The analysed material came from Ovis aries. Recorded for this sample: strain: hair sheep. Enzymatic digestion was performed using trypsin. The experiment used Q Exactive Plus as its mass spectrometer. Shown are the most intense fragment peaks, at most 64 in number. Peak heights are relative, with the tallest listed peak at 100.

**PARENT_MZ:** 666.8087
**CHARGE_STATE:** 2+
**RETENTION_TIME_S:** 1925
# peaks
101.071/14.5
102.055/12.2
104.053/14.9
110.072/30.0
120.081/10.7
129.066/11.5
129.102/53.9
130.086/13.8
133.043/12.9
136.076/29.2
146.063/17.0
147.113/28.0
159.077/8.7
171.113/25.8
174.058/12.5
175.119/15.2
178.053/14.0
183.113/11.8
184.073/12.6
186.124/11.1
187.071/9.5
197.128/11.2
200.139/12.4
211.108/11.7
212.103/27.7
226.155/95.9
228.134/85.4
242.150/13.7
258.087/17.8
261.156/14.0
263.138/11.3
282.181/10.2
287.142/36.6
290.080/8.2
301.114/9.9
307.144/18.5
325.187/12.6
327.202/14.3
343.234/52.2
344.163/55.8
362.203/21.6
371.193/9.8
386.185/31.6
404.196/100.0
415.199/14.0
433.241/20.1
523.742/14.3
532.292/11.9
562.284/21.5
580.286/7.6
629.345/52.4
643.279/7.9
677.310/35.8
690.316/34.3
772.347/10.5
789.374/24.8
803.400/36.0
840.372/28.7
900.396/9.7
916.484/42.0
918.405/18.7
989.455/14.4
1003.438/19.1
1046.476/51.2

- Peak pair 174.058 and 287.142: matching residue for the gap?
  The step is 113.084; leucine or isoleucine (L/I) has residue mass 113.084 and matches it.

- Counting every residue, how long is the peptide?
  It contains 11 residues.

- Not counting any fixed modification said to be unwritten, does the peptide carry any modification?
  Yes, the following: acetylation on the N-terminus, carbamidomethylation on C6 and carbamidomethylation on C10.

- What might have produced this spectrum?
  [Acetyl]-MLGAEC[Carbamidomethyl]PKPC[Carbamidomethyl]K (99%)

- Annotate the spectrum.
  imm E (102.055); imm M (104.053); y1-H2O+ (129.102); y1-NH3+ (130.086); imm C(cam) (133.043); a1+ (146.063); y1+ (147.113); b1+ (174.058); int(LGA) (242.150); b2+ (287.142); y2+ (307.144); b3+ (344.163); int(LGAE) (371.193); y3-H2O+ (386.185); y3+ (404.196); b4+ (415.199); y9++ (523.742); y4+ (532.292); y10++ (580.286); y5+ (629.345); y6-NH3+ (772.347); y6+ (789.374); y8+ (989.455); y9+ (1046.476)
Probable co-eluting peptide: GEGGILINSQGER/2 at m/z 665.34, with y1+ (175.119); b2+ (187.071); b4+ (301.114); y6+ (690.316); y7+ (803.400); y8+ (916.484)